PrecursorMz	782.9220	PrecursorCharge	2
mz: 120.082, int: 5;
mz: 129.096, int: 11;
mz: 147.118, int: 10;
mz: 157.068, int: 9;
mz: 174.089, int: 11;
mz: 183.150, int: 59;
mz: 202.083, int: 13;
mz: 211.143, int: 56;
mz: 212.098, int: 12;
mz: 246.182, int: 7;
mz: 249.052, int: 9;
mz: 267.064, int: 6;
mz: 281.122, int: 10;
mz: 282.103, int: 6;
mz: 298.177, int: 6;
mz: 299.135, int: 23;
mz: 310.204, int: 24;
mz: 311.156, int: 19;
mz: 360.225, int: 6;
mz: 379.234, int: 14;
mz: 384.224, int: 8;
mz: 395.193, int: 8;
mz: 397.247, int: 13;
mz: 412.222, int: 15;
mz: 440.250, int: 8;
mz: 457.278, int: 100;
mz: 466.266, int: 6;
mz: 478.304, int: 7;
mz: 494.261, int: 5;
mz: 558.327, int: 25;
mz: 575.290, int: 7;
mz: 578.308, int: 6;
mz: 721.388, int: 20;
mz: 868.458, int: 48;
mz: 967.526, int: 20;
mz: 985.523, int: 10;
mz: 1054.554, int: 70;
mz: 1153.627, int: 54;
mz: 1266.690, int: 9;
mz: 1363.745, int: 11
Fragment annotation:
457.278	y4
1054.554	y9
183.150	int. PI-CO
211.143	int. PI
1153.627	y10
868.458	y7
558.327	y5
299.135	b3
721.388	y6
967.526	y8
412.222	b4
397.247	int. SPIV
202.083	b2
174.089	a2
281.122	b3-H2O
384.224	a4
395.193	b4-NH3
440.250	y4-NH3
246.182	y2
298.177	int. SPI
360.225	y3
120.082	F immonium
494.261	b5-NH3
ID: NSPIVSVFYTPNVK, almost certain, 99%
Mass error: -0.2 ppm | Matched intensity: 77% | Protein: KOW domain-containing protein (GSPATT00023145001, A0E3V5) | Residues: 132-145 | Protein's organism: Paramecium tetraurelia | Observed mass: 1563.829 Da | Order taken from the database: N1-S2, V13-K14

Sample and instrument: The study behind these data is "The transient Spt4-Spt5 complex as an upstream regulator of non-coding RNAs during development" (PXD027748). Origin (species): Paramecium tetraurelia. Digestion of the proteins employed trypsin. What were the spectra measured on? Q Exactive.